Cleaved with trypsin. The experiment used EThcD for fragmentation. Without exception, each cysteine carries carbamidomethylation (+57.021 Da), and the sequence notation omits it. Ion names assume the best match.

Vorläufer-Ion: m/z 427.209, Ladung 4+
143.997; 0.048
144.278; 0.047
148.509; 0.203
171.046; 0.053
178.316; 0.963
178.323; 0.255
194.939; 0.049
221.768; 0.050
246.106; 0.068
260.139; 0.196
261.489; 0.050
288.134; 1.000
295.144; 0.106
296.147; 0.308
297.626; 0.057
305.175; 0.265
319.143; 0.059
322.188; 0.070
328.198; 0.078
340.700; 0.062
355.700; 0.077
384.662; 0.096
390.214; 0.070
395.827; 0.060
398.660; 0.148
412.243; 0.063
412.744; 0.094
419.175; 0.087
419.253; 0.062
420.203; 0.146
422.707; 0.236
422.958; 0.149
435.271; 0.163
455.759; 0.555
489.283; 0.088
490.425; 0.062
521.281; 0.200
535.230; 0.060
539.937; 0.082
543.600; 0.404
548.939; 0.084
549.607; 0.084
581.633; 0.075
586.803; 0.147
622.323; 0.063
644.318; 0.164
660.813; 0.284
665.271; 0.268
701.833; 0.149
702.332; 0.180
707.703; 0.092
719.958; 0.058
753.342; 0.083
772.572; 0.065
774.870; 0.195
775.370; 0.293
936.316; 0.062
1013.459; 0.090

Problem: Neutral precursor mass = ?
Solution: 1704.807 Da = 4 × (m/z − 1.00728).

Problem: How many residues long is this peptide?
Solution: It has 14 residues.

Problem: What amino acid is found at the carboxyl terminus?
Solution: That is arginine (R).

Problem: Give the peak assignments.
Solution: y6^2+ 355.700 | y7^2+ +I 412.243 | y8^2+ +S 455.759 | y9^2+ +M 521.281 | z10^2+ 586.803 | z11^2+ +D 644.318 | z12^2+ +D 701.833 | b5 665.271 | b6^2+ +M 398.660 | c2 +MR 305.175 | c3 +D 420.203 | c4 +D 535.230 | c8 1013.459 | c11^2+ +VAH 660.813 | c13^2+ +EV 774.870 | p-H2O^4+ 422.707 | p-NH3^4+ 422.958 | z12^2+ isotope 702.332 | c13^2+ isotope 775.370

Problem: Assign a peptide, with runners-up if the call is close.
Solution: MRDDFMSIVAHEVR
Chance of being right: 99%
Alternatives: none found

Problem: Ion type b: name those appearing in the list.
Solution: b5 and b6.

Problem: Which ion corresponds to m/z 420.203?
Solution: The annotation at m/z 420.203 is c3, which stands for the first 3 residues (MRD), charge 1+.